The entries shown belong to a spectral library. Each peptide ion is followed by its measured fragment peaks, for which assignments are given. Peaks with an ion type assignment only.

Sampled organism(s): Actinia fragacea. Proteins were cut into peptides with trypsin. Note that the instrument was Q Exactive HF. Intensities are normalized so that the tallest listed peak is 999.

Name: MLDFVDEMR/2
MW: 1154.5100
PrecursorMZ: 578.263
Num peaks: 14
102.055 101 imm E
104.053 437 imm M
120.081 795 imm F
175.119 262 y1
217.136 999 a2
245.129 384 b2
306.159 215 y2
360.157 152 b3
435.200 212 y3
550.225 165 y4
649.294 191 y5
796.363 363 y6
911.390 944 y7
1024.472 192 y8
Confidence: confident, 99%

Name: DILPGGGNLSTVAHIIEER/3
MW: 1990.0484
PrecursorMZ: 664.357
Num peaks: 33
102.055 51 imm E
110.071 188 imm H
155.081 116 internal PG
175.118 126 y1
201.123 999 a2
212.102 57 internal PGG
229.118 849 b2
269.123 66 internal PGGG
304.160 189 y2
342.200 106 b3
383.165 76 internal PGGGN
398.718 80 y6^2
433.201 97 y3
434.236 51 y7^2
496.249 222 internal PGGGNL
546.286 237 y4
550.623 697 y16^3
634.351 48 y11^2
659.371 222 y5
719.883 56 y13^2
748.394 148 y14^2
768.392 62 y15-NH3^2
776.903 415 y15^2
796.430 208 y6
816.425 66 y16-H2O^2
816.919 97 y16-NH3^2
825.432 981 y16^2
867.467 314 y7
881.967 56 y17^2
966.535 128 y8
1067.582 219 y9
1154.616 377 y10
1267.694 77 y11
Confidence: confident, 99%

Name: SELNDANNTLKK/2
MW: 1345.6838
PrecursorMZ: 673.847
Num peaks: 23
129.102 481 y1-H2O
130.086 163 y1-NH3
147.112 432 y1
186.087 102 internal AN
189.086 390 a2
200.138 58 internal LN-CO
217.081 999 b2
228.134 116 internal LN
275.206 158 y2
330.165 145 b3
343.160 68 internal LND
388.289 66 y3
489.336 75 y4
509.268 153 y9^2
557.297 57 y10-NH3^2
565.809 236 y10^2
717.422 144 y6
788.459 241 y7
903.484 326 y8
1000.500 110 y9-NH3
1017.528 462 y9
1113.588 80 y10-NH3
1130.613 238 y10
Confidence: confident, 99%

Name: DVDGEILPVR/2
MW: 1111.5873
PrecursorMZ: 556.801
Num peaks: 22
102.055 57 imm E
158.092 25 y1-NH3
159.076 36 internal GE-CO
169.133 37 internal PV-CO
173.055 36 internal DG
175.118 222 y1
187.071 58 internal GE
187.107 999 a2
197.128 44 internal PV
215.102 212 b2
302.097 123 internal DGE
330.128 54 b3
354.212 110 y3-NH3
371.239 273 y3
415.180 31 internal DGEI
484.322 238 y4
516.192 46 b5
597.406 319 y5
726.447 64 y6
783.469 272 y7
880.484 43 y8-H2O
898.495 565 y8
Confidence: confident, 99%

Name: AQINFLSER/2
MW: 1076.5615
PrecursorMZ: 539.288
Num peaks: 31
101.071 112 imm Q
102.055 60 imm E
112.087 39 imm R-NH3
120.081 276 imm F
158.092 45 y1-NH3
172.107 79 a2
173.128 141 internal LS-CO
175.118 291 y1
183.076 384 b2-NH3
183.112 47 internal LS-H2O
200.102 999 b2
200.138 54 internal IN-CO
201.123 74 internal LS
228.134 80 internal IN
234.123 36 internal NF-CO
262.117 68 internal NF
304.161 52 y2
313.186 57 b3
374.166 42 y3-NH3
375.202 89 internal INF
391.192 210 y3
494.761 59 y8-H2O^2
504.276 242 y4
651.344 284 y5
670.351 62 b6-NH3
687.377 138 b6
748.359 69 y6-NH3
765.386 823 y6
861.442 51 y7-NH3
878.470 923 y7
989.500 116 y8-NH3
Confidence: confident, 99%